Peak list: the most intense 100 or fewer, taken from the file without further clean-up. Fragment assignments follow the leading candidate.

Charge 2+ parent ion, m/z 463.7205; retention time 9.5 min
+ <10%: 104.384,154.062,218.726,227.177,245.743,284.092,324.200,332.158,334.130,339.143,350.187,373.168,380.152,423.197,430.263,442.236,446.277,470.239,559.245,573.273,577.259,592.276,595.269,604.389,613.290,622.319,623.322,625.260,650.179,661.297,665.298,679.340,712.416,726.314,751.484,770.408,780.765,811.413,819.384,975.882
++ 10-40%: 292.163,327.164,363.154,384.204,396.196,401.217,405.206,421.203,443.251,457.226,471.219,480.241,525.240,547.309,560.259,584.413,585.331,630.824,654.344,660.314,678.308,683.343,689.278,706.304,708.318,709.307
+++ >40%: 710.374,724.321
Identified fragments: y5 (547.309); y6 (710.374); y7 (811.413); b3 (380.152); b5 (595.269); b6 (724.321); b5-H2O (577.259); b6-H2O (706.304); b7-H2O (819.384)
Leading candidate: DTYKSEIA [high, 98%]
Elemental formula: C40H63N9O16; Calculated mass: 925.4393 Da; Mass error: -13.8 ppm; Intensity explained: 27%; Cleavages seen: 5 of 7; Neutral mass: 925.426 Da; Termini: one end was not made by the enzyme; Order taken from the database: K4-S5, I7-A8

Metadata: Source organism: Sus scrofa domesticus. Sample conditions: material: wound fluid from dressing; time: 24 hours post infection (day 1); extract: endogenous peptides (30 kDa filtrate). The proteins had been digested by trypsin. Analysis was carried out on timsTOF HT.